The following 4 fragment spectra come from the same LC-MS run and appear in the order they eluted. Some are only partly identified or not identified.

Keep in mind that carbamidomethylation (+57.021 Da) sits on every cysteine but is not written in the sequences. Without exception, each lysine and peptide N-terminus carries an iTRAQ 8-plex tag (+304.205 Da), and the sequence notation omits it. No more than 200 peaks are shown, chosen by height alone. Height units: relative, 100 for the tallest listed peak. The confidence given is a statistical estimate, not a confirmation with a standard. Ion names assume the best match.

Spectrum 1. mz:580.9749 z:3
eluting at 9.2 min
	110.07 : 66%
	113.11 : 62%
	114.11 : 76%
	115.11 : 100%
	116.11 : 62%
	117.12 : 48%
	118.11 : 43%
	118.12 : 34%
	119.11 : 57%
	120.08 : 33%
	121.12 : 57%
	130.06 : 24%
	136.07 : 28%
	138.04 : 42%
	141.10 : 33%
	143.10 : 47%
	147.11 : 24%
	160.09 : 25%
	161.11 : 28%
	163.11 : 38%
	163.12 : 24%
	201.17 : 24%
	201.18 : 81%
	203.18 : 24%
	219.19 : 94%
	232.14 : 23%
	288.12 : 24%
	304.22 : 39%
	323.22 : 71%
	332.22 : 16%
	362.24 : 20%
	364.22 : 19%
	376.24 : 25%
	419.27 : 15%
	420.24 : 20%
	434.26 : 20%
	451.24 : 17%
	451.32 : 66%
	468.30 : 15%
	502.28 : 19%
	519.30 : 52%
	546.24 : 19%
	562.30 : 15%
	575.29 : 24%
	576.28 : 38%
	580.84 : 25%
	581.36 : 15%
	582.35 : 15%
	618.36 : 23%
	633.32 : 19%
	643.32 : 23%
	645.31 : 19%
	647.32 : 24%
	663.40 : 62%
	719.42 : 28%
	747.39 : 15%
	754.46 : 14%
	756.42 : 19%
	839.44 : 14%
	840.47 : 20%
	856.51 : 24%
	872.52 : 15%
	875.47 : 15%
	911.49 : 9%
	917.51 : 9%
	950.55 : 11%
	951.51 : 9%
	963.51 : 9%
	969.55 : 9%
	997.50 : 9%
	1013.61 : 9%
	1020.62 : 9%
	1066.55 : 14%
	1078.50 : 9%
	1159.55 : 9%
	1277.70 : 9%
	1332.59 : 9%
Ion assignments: nothing assigned
Call: unidentified

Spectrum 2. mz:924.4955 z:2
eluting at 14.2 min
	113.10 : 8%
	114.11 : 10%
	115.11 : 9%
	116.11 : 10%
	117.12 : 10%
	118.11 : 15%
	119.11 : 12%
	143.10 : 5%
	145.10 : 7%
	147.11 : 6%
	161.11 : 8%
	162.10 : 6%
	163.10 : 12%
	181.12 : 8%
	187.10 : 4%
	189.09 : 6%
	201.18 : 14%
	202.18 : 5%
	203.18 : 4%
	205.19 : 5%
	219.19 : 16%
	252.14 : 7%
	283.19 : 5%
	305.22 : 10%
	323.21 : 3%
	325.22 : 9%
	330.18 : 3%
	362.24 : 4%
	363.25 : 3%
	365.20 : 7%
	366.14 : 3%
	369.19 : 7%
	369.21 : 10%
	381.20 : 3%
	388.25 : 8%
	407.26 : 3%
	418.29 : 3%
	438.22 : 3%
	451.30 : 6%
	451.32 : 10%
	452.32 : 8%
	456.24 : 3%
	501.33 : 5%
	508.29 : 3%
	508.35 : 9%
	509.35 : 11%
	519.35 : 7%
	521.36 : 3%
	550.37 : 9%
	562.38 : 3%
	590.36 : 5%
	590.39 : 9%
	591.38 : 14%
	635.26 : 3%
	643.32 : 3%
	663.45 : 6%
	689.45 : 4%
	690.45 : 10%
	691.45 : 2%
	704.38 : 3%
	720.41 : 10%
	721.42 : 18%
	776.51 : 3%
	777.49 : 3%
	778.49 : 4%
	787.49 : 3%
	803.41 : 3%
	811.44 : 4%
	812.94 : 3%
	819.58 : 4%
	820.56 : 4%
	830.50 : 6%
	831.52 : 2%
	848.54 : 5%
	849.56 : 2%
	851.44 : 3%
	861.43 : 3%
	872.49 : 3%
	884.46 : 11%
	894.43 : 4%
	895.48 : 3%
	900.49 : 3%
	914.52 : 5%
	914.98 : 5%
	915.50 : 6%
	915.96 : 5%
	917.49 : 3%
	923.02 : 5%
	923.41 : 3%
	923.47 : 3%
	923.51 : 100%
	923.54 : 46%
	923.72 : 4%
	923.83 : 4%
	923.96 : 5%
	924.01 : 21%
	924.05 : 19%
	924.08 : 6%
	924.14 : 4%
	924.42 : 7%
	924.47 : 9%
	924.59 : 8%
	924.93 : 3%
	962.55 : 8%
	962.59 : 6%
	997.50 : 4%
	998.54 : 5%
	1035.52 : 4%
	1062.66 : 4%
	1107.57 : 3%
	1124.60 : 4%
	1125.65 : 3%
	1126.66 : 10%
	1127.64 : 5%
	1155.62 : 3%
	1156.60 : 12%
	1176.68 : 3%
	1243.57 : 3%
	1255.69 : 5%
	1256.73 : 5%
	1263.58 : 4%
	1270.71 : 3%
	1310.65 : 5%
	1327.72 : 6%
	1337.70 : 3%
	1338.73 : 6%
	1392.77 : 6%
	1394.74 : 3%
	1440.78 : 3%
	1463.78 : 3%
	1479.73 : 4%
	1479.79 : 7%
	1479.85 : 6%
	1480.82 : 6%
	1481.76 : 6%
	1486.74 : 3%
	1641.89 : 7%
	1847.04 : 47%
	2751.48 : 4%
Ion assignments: nothing assigned
Call: no confident match

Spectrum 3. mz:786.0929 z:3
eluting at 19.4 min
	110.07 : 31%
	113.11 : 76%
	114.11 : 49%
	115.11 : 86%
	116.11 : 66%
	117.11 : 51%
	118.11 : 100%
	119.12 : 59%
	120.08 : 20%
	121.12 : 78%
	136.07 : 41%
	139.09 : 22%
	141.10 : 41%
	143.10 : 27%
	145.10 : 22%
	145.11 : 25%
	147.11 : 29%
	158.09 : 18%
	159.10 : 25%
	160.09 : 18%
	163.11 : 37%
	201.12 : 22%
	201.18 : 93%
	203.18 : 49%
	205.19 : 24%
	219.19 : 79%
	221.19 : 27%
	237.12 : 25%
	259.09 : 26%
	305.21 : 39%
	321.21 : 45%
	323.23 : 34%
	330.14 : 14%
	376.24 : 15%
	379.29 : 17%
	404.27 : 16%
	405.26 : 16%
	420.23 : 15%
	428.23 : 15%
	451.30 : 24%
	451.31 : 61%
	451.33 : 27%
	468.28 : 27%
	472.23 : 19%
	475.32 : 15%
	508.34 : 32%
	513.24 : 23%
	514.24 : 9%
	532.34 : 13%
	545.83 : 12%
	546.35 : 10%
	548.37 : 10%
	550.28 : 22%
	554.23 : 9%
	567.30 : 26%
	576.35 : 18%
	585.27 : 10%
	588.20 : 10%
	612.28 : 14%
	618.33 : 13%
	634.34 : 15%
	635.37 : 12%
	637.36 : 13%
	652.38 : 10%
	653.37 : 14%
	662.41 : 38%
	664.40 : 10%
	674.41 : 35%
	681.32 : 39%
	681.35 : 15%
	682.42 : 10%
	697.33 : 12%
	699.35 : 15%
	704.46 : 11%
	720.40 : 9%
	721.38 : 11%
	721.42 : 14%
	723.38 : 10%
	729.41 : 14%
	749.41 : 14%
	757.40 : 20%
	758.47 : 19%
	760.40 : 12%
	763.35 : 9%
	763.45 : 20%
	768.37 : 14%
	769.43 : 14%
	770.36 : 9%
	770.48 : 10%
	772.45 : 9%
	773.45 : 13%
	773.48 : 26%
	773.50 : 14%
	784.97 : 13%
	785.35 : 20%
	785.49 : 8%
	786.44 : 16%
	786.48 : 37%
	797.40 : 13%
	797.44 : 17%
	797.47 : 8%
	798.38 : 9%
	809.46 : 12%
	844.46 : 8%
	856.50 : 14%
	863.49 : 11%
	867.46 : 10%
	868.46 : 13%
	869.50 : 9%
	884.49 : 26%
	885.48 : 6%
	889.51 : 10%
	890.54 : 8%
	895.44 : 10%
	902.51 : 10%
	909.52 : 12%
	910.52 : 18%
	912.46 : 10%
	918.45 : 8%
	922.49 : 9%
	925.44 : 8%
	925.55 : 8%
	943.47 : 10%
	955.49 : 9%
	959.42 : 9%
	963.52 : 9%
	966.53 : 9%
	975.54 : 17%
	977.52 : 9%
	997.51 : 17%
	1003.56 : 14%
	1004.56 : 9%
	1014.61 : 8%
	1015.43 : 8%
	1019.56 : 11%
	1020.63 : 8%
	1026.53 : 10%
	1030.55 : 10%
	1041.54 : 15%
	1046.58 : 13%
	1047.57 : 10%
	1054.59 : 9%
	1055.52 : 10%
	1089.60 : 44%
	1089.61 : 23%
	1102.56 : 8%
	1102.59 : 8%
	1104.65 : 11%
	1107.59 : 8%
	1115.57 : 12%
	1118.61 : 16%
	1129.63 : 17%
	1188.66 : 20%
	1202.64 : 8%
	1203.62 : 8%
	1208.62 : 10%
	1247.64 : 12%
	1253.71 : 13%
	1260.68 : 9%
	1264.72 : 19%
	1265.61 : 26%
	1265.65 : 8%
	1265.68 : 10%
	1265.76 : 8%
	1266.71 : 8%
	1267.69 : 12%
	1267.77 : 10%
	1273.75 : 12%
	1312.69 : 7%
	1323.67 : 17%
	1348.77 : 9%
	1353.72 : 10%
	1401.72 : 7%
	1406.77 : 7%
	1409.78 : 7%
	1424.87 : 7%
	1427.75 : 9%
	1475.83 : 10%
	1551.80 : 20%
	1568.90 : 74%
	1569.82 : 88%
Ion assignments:
reporter	113.11
reporter	114.11
reporter	115.11
reporter	116.11
reporter	117.11
reporter	118.11
reporter	119.12
reporter	121.12
immonium Y	136.07
b1	404.27
y1	451.31
b2	475.32
y2	508.34
b3	546.35
y9-NH3²⁺	634.34
b4	674.41
y4	770.48
b5	773.48
b8-H2O	1054.59
b9	1129.63
y10-H2O	1353.72
Call: VAAQVPDSGPCVTYVGK [50%]

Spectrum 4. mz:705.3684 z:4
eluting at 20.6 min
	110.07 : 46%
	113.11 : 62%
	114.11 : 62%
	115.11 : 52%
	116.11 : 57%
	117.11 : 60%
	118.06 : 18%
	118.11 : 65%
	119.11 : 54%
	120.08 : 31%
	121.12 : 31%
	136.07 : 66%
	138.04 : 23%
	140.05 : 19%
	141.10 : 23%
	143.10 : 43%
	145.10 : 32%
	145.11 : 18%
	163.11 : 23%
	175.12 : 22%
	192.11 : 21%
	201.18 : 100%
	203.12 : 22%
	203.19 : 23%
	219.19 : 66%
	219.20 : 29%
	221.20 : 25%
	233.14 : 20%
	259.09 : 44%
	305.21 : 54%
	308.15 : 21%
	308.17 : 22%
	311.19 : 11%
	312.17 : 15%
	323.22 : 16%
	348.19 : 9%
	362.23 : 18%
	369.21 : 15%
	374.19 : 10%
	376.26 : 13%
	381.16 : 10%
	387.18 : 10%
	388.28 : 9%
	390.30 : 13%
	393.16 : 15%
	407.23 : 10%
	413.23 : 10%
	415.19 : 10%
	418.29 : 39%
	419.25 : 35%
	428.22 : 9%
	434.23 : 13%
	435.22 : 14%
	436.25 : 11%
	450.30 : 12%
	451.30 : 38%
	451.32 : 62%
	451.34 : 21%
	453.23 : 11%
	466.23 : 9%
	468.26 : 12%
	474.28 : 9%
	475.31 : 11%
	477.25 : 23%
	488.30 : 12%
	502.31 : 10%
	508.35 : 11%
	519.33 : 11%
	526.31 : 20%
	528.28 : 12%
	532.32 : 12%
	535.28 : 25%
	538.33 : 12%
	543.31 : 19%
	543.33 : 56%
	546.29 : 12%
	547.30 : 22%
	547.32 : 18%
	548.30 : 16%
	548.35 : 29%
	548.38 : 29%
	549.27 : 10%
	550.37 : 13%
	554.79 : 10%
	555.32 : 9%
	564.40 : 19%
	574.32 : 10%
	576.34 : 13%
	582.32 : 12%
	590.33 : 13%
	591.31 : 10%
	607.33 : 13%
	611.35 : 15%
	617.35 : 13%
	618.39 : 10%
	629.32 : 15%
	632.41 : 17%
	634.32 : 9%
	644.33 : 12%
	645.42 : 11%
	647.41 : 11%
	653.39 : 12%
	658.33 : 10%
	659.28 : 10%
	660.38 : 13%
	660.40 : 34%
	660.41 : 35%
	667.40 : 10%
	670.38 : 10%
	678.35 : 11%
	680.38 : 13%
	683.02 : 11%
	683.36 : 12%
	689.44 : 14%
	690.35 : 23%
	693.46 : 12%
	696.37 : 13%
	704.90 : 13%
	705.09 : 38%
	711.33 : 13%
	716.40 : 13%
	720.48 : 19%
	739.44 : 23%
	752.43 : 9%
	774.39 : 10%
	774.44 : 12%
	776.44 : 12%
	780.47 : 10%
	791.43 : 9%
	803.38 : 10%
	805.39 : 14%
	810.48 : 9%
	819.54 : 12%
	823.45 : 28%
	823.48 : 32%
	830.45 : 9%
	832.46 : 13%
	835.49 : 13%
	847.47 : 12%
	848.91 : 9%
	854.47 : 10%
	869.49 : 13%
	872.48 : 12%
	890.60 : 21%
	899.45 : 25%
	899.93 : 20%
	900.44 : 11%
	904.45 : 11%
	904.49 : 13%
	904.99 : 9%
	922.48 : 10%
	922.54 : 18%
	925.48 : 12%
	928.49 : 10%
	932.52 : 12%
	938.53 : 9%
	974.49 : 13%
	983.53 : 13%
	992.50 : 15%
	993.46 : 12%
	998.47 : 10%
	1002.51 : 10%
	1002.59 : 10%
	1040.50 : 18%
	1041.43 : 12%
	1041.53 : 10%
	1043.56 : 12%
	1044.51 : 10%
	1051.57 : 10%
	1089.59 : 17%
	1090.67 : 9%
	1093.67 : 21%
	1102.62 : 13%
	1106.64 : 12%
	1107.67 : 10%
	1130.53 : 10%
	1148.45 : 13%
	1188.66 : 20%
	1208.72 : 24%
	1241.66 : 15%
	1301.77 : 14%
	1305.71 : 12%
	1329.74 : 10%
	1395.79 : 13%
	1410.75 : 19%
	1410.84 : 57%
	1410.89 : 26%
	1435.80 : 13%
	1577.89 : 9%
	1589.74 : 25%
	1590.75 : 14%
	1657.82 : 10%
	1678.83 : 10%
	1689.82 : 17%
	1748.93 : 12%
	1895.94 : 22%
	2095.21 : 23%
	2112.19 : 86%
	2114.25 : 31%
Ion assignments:
reporter	113.11
reporter	114.11
reporter	115.11
reporter	116.11
reporter	117.11
reporter	118.11
reporter	119.11
reporter	121.12
immonium Y	136.07
y1	175.12
intact tag	305.21
b1	362.23
b2	419.25
a3	519.33
y5	543.33
b3	547.32
a4	632.41
b4	660.40
y7	739.44
b5	823.45
y8-H2O	835.49
y16²⁺	848.91
b14²⁺	899.45
b6	922.54
b16-H2O²⁺	974.49
b17²⁺	1040.50
y16-H2O	1678.83
Call: GGQIYVVTDSSDRDPANPVPGTLR [70%]

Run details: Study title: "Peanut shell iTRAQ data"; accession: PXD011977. Organism of origin: Arachis hypogaea. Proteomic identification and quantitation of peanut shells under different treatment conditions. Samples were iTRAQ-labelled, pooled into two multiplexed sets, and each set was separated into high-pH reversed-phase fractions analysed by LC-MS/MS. The sample: run type: fraction series; material: shell; extract: high-pH reversed-phase peptide fraction; itraq channels: mixed treatment conditions. The protease here was trypsin. Analysis was carried out on TripleTOF 5600.